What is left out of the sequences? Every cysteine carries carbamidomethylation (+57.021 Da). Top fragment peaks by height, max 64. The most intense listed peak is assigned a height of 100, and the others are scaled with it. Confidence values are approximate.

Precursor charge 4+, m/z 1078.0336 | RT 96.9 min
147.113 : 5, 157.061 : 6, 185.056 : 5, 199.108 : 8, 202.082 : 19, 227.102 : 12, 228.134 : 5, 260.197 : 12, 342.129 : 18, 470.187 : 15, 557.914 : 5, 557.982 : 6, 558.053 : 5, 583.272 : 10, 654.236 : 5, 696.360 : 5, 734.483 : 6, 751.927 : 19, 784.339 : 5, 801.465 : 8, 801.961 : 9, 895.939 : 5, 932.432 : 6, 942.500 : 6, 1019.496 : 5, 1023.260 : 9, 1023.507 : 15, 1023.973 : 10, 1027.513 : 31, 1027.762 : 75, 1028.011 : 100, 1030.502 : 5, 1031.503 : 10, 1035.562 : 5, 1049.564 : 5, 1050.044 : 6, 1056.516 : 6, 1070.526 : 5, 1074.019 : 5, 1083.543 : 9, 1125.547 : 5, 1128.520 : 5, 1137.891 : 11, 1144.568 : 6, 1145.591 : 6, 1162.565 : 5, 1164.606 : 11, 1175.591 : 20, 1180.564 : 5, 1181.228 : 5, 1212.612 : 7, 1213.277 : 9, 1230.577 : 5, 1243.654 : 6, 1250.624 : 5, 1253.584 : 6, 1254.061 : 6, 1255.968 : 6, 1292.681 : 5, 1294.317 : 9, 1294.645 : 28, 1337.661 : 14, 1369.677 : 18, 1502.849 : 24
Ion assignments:
147.11	y1
185.06	b2-NH3
202.08	b2
260.20	y2
342.13	internal PED
470.19	internal PEDQ
583.27	internal PEDQI
654.24	b6-NH3
696.36	internal PEDQIL
734.48	y6
751.93	y13^2
784.34	b7
801.47	y14^2
801.96	y14^2 isotope
1027.51	y34^4
1027.76	y34^4 isotope
1028.01	y34^4 2nd isotope
1035.56	y9
1049.56	y18^2
1083.54	y27^3
1137.89	y28^3
1164.61	y10
1175.59	y29^3
1213.28	y30^3
1255.97	y31^3
1294.32	y32^3
1294.65	y32^3 isotope
1369.68	y34^3
1502.85	y13
Best match: SNPEDQILYQTERYNEETFGYEVPIKEEGDYVLVLK via the M+1 peak (0.85); alternatively another sequence or form (0.15)
Theoretical neutral mass: 4307.0798 Da; Explained intensity: 69%; Source protein: Malectin (MLEC, Q14165); Measured neutral mass: 4308.105 Da (M+1 peak)

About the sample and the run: The sample under study is from Homo sapiens. Urea lysis, TCEP/iodoacetamide, Lys-C then trypsin digestion, C18 desalting, hSAX fractionation pooled into 4 fractions; nanoLC C18 50 cm, 220 min gradient, Q Exactive Top10 HCD, label-free quantification. Sample conditions: strain: NB4; material: cells; medium: RPMI-1640; method: label-free nanoLC-MS/MS, Q Exactive, Top10 HCD. Cleavage enzyme: trypsin. Frag. method: HCD.